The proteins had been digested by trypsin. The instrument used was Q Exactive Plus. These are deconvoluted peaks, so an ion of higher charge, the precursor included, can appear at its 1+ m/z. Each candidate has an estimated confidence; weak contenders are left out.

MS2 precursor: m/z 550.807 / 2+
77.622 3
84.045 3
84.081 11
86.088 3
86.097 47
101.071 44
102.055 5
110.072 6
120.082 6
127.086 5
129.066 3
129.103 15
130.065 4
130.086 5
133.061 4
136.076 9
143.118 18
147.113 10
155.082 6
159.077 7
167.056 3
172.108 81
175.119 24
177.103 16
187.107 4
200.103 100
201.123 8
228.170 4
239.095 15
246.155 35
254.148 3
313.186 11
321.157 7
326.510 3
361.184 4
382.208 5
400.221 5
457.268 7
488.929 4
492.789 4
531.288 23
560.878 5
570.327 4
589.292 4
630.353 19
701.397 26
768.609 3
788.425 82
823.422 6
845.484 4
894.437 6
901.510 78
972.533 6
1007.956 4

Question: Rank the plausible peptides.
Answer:
1. QALVEKEQR (fairly confident)

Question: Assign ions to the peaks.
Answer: immonium E-H2O = 84.045 | immonium K-NH3 = 84.081 | immonium L/I = 86.097 | a(1) = 101.071 | immonium E = 102.055 | a(2) = 172.108 | y(1) = 175.119 | b(2) = 200.103 | b(3) = 313.186 | y(6) = 788.425 | y(7) = 901.510

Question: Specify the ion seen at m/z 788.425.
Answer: That peak, m/z 788.425, is y(6): the last 6 residues (VEKEQR), charge 1+.

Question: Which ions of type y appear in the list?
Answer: y1, y6 and y7.